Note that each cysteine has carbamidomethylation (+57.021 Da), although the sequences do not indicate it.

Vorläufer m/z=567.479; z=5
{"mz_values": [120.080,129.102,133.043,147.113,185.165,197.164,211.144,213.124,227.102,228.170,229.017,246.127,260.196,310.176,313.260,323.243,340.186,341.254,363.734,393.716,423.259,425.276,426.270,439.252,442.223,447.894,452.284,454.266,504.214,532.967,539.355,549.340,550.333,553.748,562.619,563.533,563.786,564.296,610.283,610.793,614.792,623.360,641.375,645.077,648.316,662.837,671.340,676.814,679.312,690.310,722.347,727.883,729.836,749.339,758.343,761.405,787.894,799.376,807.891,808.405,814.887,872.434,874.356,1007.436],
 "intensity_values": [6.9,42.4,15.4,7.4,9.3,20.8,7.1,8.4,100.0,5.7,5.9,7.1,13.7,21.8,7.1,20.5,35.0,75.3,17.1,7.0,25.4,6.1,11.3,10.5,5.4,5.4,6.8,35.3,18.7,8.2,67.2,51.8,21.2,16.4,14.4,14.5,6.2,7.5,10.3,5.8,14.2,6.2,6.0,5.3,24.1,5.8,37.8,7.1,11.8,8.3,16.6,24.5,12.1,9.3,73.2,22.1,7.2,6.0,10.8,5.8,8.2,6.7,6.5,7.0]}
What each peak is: 1007.436 is y8 | 504.214 is y8++ | 553.748 is y9++ +V | 610.283 is y10++ +L | 690.310 is y11++ +C | 129.102 is b2++ +KK | 564.296 is b10++ | 671.340 is b12++ +VD | 447.894 is b12+++ | 727.883 is b13++ +L | 807.891 is b14++ +C | 662.837 is b12-NH3++ | 799.376 is b14-NH3++ | 133.043 is imm(C(cam))
Candidates:
#1 KKSPSEARQDVDLCLVSSCEYKHP (confidence 90%)
Elemental formula: C119H193N35O41S2
Theoretical neutral mass: 2832.3535 Da
Share of listed intensity explained: 19%
Bond coverage: 7 of 23
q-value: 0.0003
Organism: Homo sapiens
Order not fixed by the main ion series: S3-D10, V11-D12, S17-P24

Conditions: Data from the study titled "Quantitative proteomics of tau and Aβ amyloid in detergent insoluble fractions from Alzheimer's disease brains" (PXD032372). Source organism: Homo sapiens. For digestion, Lys-N was used. MS2 spectra: HCD, acquired on Orbitrap Eclipse.